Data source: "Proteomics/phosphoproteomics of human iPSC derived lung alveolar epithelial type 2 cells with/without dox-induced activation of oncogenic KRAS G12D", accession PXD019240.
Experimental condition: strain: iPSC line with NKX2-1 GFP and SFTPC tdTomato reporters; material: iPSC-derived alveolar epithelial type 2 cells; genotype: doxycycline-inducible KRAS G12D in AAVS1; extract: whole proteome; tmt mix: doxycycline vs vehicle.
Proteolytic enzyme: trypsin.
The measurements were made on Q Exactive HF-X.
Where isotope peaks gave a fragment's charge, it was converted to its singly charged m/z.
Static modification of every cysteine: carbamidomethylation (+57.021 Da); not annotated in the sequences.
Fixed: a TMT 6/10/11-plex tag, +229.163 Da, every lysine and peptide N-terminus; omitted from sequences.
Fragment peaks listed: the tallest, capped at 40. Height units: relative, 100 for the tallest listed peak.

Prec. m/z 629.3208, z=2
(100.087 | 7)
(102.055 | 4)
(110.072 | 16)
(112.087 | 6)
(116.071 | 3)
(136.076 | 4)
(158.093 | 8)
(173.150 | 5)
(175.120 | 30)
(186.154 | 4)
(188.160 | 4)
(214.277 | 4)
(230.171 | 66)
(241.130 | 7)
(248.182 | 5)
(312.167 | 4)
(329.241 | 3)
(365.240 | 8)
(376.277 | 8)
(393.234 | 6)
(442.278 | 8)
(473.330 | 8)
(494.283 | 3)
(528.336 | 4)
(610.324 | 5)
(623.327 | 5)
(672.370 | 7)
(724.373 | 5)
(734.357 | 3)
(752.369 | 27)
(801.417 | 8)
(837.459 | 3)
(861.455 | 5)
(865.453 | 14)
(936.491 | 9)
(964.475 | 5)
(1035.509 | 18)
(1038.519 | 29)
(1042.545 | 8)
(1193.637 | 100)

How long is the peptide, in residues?
8 residues in total.

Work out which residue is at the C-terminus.
Arginine [R].

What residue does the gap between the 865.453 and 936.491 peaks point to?
The gap equals 71.038 and corresponds to alanine (A), which has a residue mass of 71.037.

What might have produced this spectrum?
1. YETELAM[Oxidation]R 99%

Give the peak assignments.
102.055: immonium E | 112.087: immonium R-NH3 | 136.076: immonium Y | 158.093: y1-NH3 | 175.120: y1 | 230.171: tag ion | 365.240: a1 | 393.234: b1 | 442.278: y4-CH4SO | 494.283: a2 | 623.327: b3 | 672.370: y6-CH4SO | 724.373: a4 | 734.357: b4-H2O | 752.369: b4 | 801.417: y7-CH4SO | 837.459: a5 | 865.453: b5 | 936.491: b6

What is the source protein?
Keratin, type I cytoskeletal 18 (KRT18, P05783), residues 168 to 175.

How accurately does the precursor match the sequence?
Against the calculated m/z of 629.3210, the error is -0.3 ppm.

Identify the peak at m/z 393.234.
The ion b1 accounts for m/z 393.234: the first residue (Y), charge 1+.

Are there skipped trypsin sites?
No, none.